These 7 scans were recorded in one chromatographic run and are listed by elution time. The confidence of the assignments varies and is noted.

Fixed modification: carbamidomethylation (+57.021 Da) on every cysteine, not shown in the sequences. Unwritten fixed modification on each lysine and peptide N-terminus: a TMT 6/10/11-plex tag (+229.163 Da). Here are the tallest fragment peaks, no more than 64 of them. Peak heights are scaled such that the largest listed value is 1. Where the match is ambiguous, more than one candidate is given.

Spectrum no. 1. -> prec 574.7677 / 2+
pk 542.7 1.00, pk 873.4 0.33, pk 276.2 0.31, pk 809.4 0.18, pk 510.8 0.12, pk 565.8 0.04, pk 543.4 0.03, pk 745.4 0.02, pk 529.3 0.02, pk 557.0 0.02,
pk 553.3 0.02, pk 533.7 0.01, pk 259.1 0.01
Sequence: M(ox)M(ox)SFDTR
Estimated probability: 60%
Fragment annotation:
259.1 y2-NH3
276.2 y2
565.8 precursor-H2O^2
873.4 b5

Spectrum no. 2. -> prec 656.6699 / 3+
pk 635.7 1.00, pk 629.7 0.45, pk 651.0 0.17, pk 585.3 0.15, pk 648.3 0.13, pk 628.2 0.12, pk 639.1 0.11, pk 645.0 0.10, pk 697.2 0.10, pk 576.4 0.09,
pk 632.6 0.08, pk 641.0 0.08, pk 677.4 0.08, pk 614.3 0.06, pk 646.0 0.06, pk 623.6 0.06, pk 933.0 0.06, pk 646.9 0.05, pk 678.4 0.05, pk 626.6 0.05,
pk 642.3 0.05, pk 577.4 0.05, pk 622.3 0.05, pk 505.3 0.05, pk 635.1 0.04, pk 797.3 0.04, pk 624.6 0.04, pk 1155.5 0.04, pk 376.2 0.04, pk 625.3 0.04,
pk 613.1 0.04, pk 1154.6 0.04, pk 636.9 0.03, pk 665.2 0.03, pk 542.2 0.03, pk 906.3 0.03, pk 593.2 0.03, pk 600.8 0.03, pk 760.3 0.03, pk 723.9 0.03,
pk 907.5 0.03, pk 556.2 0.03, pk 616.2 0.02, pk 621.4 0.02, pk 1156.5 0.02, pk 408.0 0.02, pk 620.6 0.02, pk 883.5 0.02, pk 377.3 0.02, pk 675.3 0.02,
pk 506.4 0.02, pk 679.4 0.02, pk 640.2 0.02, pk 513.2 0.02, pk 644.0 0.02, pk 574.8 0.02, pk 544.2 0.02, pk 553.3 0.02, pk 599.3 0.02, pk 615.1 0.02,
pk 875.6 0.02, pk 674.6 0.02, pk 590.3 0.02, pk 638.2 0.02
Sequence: M(ox)GTGPFSSSGHTAEK
Estimated probability: 90%
PTMs: oxidation on M1; Molecular formula: C78[13C]8H136N20[15N]2O28S; Calculated monoisotopic mass: 1966.9824 Da; Mass error: +2.8 ppm; Matched intensity: 13%; Protein's organism: Homo sapiens
Fragment annotation:
376.2 y1
505.3 y2
506.4 y2 isotope
576.4 y3
651.0 precursor-H2O^3
677.4 y4
697.2 b12^2
1154.6 b10

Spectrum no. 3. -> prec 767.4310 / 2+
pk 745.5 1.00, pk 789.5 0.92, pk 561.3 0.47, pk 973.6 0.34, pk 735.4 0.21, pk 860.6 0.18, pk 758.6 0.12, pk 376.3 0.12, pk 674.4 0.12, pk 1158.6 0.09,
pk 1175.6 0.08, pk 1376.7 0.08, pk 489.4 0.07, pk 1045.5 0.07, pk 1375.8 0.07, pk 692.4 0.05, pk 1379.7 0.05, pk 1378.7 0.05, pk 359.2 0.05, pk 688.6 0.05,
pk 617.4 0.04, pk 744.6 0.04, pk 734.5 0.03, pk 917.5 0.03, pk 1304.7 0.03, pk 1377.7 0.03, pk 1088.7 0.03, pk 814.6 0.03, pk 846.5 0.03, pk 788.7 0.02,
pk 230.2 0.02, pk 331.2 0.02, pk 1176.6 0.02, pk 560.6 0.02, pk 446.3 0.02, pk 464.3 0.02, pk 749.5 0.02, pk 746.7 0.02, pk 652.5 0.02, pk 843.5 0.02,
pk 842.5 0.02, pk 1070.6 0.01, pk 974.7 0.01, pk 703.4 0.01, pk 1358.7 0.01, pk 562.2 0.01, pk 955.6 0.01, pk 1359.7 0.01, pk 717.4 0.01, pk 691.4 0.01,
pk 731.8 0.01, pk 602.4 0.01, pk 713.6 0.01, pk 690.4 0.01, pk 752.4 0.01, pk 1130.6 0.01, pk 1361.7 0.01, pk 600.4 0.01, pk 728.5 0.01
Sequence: QEEETAQLK
Estimated probability: 99%
PTMs: only the fixed ones; Molecular formula: C60[13C]8H114N14[15N]2O23; Calculated monoisotopic mass: 1532.8452 Da; Mass error: +1.5 ppm; Matched intensity: 53%; Protein's organism: Homo sapiens
Fragment annotation:
359.2 y1-NH3
376.3 y1
489.4 y2
617.4 y3
688.6 y4
745.5 b4
746.7 b4 isotope
758.6 precursor-H2O^2
789.5 y5
846.5 b5
917.5 b6
1045.5 b7
1158.6 b8

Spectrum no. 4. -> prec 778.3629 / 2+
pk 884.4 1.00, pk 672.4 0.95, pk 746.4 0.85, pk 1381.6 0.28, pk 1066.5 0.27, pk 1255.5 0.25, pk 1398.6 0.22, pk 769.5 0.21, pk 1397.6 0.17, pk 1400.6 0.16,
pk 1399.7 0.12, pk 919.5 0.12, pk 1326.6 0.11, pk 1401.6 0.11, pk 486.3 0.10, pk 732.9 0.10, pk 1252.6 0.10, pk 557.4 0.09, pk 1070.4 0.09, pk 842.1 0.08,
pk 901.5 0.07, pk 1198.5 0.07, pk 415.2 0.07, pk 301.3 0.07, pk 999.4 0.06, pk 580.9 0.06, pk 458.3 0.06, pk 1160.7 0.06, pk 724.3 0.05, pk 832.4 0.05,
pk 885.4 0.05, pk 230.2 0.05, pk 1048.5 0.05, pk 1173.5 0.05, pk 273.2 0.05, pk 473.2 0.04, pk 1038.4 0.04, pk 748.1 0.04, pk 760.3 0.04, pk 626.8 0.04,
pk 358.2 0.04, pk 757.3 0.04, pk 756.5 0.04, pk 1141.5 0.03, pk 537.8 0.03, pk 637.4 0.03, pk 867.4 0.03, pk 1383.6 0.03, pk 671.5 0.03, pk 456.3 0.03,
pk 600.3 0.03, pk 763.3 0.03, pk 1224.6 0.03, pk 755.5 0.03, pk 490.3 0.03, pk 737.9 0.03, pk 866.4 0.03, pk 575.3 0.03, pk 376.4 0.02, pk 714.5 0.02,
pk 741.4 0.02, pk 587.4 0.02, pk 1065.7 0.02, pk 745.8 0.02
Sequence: AGGAADCSFWER
Estimated probability: 99%
PTMs: only the fixed ones; Molecular formula: C64[13C]4H99N18[15N]O21S; Calculated monoisotopic mass: 1554.7088 Da; Mass error: +1.6 ppm; Matched intensity: 61%; Protein's organism: Homo sapiens
Fragment annotation:
273.2 a1
301.3 b1
358.2 b2
415.2 b3
458.3 a4
473.2 y3-NH3
486.3 b4
490.3 y3
557.4 b5
637.4 y4
672.4 b6
724.3 y5
769.5 precursor-H2O^2
832.4 b7
866.4 y6-H2O
867.4 y6-NH3
884.4 y6
885.4 y6 isotope
901.5 b8-H2O
919.5 b8
999.4 y7
1048.5 b9-H2O
1066.5 b9
1070.4 y8
1141.5 y9
1198.5 y10
1224.6 a10
1252.6 b10
1255.5 y11
1381.6 b11

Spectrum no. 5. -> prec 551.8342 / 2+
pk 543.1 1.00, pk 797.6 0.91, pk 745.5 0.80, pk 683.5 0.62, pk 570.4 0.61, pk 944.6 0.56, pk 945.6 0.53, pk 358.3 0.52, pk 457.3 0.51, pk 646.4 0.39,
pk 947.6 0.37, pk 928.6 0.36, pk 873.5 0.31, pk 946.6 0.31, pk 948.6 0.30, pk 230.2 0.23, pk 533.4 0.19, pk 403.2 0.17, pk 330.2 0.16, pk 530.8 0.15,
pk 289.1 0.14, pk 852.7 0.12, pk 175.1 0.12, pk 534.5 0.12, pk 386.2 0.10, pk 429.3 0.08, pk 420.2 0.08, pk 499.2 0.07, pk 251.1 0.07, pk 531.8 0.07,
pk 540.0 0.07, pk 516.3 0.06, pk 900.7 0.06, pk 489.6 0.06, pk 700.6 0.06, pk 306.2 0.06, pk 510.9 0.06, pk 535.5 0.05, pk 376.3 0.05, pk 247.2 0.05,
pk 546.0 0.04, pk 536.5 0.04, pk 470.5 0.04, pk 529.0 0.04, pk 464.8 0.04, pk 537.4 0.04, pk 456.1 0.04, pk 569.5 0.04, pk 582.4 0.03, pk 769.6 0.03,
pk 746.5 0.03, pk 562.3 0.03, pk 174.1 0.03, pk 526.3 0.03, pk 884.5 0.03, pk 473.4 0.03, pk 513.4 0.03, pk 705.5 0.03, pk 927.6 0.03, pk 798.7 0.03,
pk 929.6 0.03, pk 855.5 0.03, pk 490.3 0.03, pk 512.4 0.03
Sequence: QVLLNMR
Estimated probability: 99%
PTMs: only the fixed ones; Molecular formula: C45[13C]4H88N13[15N]O12S; Calculated monoisotopic mass: 1101.6531 Da; Mass error: +0.6 ppm; Matched intensity: 61%; Protein's organism: Homo sapiens
Fragment annotation:
175.1 y1
289.1 y2-NH3
306.2 y2
330.2 a1
358.3 b1
403.2 y3-NH3
420.2 y3
429.3 a2
457.3 b2
516.3 y4-NH3
533.4 y4
543.1 precursor-H2O^2
570.4 b3
646.4 y5
683.5 b4
745.5 y6
746.5 y6 isotope
769.6 a5
797.6 b5
798.7 b5 isotope
928.6 b6
929.6 b6 isotope

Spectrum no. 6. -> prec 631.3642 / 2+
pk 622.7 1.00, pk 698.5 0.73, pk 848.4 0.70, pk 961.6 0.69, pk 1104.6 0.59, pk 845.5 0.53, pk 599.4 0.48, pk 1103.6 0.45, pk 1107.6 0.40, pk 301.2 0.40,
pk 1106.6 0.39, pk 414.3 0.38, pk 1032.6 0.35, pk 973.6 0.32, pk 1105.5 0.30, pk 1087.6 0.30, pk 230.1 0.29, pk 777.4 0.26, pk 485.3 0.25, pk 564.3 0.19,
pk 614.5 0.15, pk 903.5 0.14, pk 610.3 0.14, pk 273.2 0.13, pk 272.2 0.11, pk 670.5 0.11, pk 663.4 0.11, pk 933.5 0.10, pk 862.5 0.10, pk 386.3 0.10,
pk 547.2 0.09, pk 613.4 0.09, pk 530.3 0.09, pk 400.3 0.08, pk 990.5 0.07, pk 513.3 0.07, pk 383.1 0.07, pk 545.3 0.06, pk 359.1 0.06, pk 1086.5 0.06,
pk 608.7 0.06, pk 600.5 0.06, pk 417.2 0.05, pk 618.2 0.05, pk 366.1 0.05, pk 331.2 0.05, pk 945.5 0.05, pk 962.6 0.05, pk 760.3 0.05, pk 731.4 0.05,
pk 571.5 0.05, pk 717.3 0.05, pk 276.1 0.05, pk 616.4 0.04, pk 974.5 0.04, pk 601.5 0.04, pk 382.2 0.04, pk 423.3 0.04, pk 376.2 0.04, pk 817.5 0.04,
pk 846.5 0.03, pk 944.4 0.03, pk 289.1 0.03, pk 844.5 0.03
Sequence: AIANVFQNR
Estimated probability: 99%
PTMs: only the fixed ones; Molecular formula: C53[13C]4H93N16[15N]O15; Calculated monoisotopic mass: 1260.7142 Da; Mass error: -0.2 ppm; Matched intensity: 62%; Protein's organism: Homo sapiens
Fragment annotation:
272.2 y2-NH3
273.2 a1
289.1 y2
301.2 b1
386.3 a2
400.3 y3-NH3
414.3 b2
417.2 y3
485.3 b3
547.2 y4-NH3
564.3 y4
571.5 a4
599.4 b4
600.5 b4 isotope
622.7 precursor-H2O^2
663.4 y5
670.5 a5
698.5 b5
760.3 y6-NH3
777.4 y6
817.5 a6
845.5 b6
846.5 b6 isotope
848.4 y7
944.4 y8-NH3
945.5 a7
961.6 y8
962.6 y8 isotope
973.6 b7
974.5 b7 isotope
1087.6 b8

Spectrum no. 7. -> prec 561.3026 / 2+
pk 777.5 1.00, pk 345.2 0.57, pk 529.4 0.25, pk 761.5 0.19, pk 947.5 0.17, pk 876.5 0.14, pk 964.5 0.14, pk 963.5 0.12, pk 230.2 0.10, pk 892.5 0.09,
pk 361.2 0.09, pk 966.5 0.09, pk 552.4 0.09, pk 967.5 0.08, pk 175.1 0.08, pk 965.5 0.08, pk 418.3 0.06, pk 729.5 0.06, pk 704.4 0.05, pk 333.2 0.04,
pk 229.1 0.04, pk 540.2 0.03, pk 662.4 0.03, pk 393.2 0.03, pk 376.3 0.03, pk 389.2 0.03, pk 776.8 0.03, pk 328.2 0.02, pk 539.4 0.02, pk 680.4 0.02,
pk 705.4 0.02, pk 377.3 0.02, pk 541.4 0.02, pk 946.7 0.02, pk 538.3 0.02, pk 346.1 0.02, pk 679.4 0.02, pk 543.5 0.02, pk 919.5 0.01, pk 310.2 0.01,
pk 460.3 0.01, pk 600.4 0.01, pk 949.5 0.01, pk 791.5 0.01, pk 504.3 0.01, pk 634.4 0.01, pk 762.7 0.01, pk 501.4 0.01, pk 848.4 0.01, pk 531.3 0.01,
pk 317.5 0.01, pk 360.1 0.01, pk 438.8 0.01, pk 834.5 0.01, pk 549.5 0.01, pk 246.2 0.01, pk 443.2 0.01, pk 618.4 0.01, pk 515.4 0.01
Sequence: MGPFDVAR
Estimated probability: 99%
PTMs: only the fixed ones; Molecular formula: C47[13C]4H81N12[15N]O13S; Calculated monoisotopic mass: 1120.5902 Da; Mass error: +0.4 ppm; Matched intensity: 63%; Protein's organism: Homo sapiens
Fragment annotation:
175.1 y1
229.1 y2-NH3
328.2 y3-NH3
333.2 a1
345.2 y3
361.2 b1
418.3 b2
552.4 precursor-H2O^2
662.4 b4
704.4 y6
705.4 y6 isotope
761.5 y7
777.5 b5
876.5 b6
947.5 b7

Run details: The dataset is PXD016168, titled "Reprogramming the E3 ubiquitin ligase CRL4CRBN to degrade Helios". The sample was taken from Homo sapiens. Experimental condition: run type: fraction series; strain: Jurkat; material: cells; health: T-cell acute lymphoblastic leukemia cell line; time: 4 hours; tmt channels: vehicle (DMSO) x3, ALV1 1 µM, ALV2 1 µM; fraction: 7. Digestion: trypsin. Instrument and fragmentation method: Orbitrap Fusion Lumos, CID. Low-resolution MS/MS; allow 0.5 m/z on fragment masses.